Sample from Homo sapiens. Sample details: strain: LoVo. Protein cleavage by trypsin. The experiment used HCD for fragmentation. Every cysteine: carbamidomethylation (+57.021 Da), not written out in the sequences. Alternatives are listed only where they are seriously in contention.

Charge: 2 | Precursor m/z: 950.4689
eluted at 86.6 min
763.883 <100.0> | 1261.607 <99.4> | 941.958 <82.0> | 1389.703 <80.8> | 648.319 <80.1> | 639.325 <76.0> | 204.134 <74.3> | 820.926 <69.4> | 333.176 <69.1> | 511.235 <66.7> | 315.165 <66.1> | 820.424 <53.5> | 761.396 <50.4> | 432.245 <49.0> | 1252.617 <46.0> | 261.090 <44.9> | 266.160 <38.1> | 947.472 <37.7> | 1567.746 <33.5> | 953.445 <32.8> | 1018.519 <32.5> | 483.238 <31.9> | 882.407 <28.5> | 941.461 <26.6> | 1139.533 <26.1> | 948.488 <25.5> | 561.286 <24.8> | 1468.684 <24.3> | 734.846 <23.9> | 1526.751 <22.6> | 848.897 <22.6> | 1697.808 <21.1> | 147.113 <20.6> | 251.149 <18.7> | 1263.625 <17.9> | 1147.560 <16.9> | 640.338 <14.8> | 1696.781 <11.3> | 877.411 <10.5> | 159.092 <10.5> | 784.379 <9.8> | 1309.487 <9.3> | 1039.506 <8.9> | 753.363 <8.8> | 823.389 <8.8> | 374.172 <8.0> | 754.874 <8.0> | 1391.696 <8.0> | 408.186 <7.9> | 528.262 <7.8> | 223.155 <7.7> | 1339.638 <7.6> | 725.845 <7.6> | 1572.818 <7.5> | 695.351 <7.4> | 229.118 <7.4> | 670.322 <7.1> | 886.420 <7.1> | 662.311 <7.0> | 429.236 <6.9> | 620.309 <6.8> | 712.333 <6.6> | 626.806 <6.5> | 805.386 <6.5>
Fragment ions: y1 at 147.11; y2 at 204.13; y3 at 333.18; y4 at 432.25; y5 at 561.29; y6 at 648.32; y7 at 761.40; y8 at 947.47; y9 at 1018.52; y10 at 1147.56; y11 at 1261.61; y12 at 1389.70; y12^2+ at 695.35; y13 at 1526.75; y13^2+ at 763.88; y14^2+ at 820.42; b2 at 261.09; b3 at 374.17; b4 at 511.24; b5 at 639.33; b6 at 753.36; b7 at 882.41; b8 at 953.45; b9 at 1139.53; b10 at 1252.62; b10^2+ at 626.81; b11 at 1339.64; b11^2+ at 670.32; b12 at 1468.68; b12^2+ at 734.85; b13 at 1567.75; b13^2+ at 784.38; b14 at 1696.78; b14^2+ at 848.90; b15^2+ at 877.41; y3-H2O at 315.17; y13-H2O^2+ at 754.87; b12-H2O^2+ at 725.85; a4 at 483.24; precursor-H2O^2+ at 941.46; precursor-NH3^2+ at 941.96; IH-CO internal at 223.16; EV internal at 229.12; IH internal at 251.15; HK internal at 266.16; LSEV internal at 429.24; Imm-W at 159.09; y14^2+ iso1 at 820.93
Candidate peptides:
* MEIHKNEAWLSEVEGK, 0.99
Calculated mass: 1898.9196 Da
Precursor error: +1.9 ppm
Bonds covered: 14 of 15
Taxon: Homo sapiens
Stretches of unproven order: M1-E2